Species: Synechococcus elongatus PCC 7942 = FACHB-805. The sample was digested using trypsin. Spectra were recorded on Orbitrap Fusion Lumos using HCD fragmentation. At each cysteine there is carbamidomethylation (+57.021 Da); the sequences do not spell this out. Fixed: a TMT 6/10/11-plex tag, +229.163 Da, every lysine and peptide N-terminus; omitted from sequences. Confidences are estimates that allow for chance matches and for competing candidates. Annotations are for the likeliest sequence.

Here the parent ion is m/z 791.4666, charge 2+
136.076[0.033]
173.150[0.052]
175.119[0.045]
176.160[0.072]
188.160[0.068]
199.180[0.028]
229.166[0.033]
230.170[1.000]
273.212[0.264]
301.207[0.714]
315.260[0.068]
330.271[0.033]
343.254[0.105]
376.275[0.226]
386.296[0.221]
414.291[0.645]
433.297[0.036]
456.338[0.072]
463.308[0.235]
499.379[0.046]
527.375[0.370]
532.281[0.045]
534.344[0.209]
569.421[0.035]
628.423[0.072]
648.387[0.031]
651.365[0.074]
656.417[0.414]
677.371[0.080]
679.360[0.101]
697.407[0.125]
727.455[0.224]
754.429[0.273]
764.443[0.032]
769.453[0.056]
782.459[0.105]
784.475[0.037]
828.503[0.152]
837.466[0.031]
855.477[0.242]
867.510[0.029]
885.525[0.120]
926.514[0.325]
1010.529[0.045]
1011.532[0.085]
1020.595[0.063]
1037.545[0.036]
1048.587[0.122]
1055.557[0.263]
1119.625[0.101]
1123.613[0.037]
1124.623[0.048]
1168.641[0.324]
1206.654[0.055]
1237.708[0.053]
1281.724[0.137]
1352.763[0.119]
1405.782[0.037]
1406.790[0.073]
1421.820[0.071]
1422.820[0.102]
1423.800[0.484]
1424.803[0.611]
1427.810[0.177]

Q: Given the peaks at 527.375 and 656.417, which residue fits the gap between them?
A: The spacing comes out at 129.042. That corresponds to glutamate (E), residue mass 129.043.

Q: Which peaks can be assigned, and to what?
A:
m/z 376.275: y1
m/z 463.308: y2
m/z 534.344: y3
m/z 697.407: y4
m/z 754.429: y5
m/z 855.477: y6
m/z 926.514: y7
m/z 1055.557: y8
m/z 1168.641: y9
m/z 1281.724: y10
m/z 301.207: b1
m/z 414.291: b2
m/z 527.375: b3
m/z 656.417: b4
m/z 727.455: b5
m/z 828.503: b6
m/z 885.525: b7
m/z 1048.587: b8
m/z 1119.625: b9
m/z 1206.654: b10
m/z 837.466: y6-H2O
m/z 1037.545: y8-H2O
m/z 867.510: b7-H2O
m/z 273.212: a1
m/z 386.296: a2
m/z 499.379: a3
m/z 628.423: a4
m/z 1020.595: a8
m/z 782.459: p-H2O^2+
m/z 136.076: Y immonium
m/z 230.170: cleaved tag

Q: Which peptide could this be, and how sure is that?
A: AIIEATGYASK, confident, 99%
Likely interfering peptide: LLISSTSSGAGK, 2+, precursor 789.98. Ions: y2 433.297, b2 456.338, b3 569.421, y5 648.387, y9 1010.529, y10 1123.613